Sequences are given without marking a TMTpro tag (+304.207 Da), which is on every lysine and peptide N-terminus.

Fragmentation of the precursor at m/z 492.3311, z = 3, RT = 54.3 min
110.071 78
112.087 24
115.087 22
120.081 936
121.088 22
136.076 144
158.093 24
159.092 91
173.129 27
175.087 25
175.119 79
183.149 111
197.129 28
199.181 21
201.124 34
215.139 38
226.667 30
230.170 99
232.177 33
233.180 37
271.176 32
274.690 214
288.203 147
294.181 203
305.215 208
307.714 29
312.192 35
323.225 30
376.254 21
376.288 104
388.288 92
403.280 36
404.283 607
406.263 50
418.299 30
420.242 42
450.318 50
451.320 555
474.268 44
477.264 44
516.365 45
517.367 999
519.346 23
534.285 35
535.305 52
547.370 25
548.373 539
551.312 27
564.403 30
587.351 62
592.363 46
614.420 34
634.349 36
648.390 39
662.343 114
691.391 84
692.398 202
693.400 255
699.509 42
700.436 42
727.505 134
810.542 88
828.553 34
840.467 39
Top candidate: VLPITVPK, confident
Chemical formula: C58[13C]14H125N11[15N]4O16
Calculated mass: 1473.9780 Da
Protein match: Targeting protein for Xklp2 (TPX2, Q9ULW0)
Measured neutral mass: 1473.971 Da
Stretches of unproven order: none
What each peak is:
451.320,y1
548.373,y2
274.690,y2^2
404.283,b1
517.367,b2
614.420,b3
727.505,b4
828.553,b5
810.542,b5-H2O
376.288,a1
699.509,a4
173.129,internal TV-CO
197.129,internal VP
201.124,internal TV
215.139,internal IT
294.181,internal PIT-H2O
312.192,internal PIT
305.215,cleaved tag

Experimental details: Sample organism: Homo sapiens. Protease: trypsin. Precursors were fragmented using HCD; instrument: Orbitrap Exploris 480.